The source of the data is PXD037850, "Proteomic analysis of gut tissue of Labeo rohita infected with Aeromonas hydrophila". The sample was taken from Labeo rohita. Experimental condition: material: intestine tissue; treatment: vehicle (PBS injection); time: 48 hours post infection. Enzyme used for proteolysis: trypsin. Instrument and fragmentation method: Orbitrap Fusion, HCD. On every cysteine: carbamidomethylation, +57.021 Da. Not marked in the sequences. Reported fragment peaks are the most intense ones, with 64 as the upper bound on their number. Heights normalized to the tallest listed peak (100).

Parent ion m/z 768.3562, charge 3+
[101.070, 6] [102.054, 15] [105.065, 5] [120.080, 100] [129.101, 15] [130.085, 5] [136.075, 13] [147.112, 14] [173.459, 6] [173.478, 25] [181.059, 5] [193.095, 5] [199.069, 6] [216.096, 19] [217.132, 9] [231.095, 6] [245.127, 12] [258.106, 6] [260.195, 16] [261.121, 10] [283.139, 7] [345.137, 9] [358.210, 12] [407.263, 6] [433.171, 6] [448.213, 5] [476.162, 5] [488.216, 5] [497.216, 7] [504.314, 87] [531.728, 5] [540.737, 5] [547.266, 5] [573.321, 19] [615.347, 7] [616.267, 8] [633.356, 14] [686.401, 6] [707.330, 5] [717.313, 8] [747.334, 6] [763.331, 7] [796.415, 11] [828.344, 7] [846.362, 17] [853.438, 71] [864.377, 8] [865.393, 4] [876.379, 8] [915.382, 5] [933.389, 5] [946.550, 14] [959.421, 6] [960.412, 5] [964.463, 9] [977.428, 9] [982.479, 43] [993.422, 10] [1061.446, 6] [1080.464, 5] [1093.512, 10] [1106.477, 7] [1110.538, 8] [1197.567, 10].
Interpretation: [Carbamyl]-AFNGKWETESQEGYEPFLK, 0.75
Measured neutral mass: 2302.047 Da
Ion assignments:
ion	m/z
y1	147.112
y2	260.195
y3	407.263
y4	504.314
y5	633.356
y6	796.415
y7	853.438
y8	982.479
y9	1110.538
y10	1197.567
b9	1106.477
y1-18	129.101
y1-17	130.085
y5-18	615.347
y9-17	1093.512
b8-18	959.421
b8-17	960.412
int. SQ	216.096
int. PF-28	217.132
int. ET	231.095
int. PF	245.127
int. QE	258.106
int. ESQ	345.137
int. PFL	358.210
imm(Q)	101.070
imm(E)	102.054
imm(F)	120.080
imm(Y)	136.075